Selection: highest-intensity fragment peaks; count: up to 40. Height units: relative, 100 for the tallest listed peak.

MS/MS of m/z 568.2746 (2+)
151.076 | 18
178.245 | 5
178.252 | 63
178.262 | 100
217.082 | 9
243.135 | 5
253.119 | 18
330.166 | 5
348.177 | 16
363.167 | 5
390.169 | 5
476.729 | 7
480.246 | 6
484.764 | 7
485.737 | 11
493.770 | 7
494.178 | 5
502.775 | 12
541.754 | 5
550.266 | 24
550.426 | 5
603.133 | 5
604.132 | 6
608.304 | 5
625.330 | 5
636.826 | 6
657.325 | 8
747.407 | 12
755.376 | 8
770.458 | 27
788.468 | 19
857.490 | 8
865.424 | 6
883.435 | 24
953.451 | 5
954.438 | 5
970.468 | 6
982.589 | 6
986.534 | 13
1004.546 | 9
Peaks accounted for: y2 +SF 253.119; b2 +EI 243.135; b5 +HDL 608.304; b6 +F 755.376; b7 +Q 883.435; b8 +S 970.468; b8^2+ 485.737; y3-18 363.167; b7-18 865.424; b8-18^2+ 476.729
Top candidate: EIHDLFQSF, 0.99
Formula: C53H74N12O16 | Precursor error: +0.1 ppm | Share of listed intensity explained: 18% | Backbone bonds with an ion: 5 of 8 | Protein match: AarF domain-containing protein kinase 1 (ADCK1, Q86TW2) | Measured neutral mass: 1134.535 Da | Order taken from the database: E1-I2, H3-L5

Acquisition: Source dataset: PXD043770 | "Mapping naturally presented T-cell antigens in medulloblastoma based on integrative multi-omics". Material from Homo sapiens was analysed. Conditions of this sample: material: brain tumor tissue; clinical group: medulloblastoma; extract: HLA class I immunoprecipitation (W6/32). No protease digestion was performed before the peptides were measured. Recorded with CID fragmentation (instrument: Orbitrap Fusion Lumos).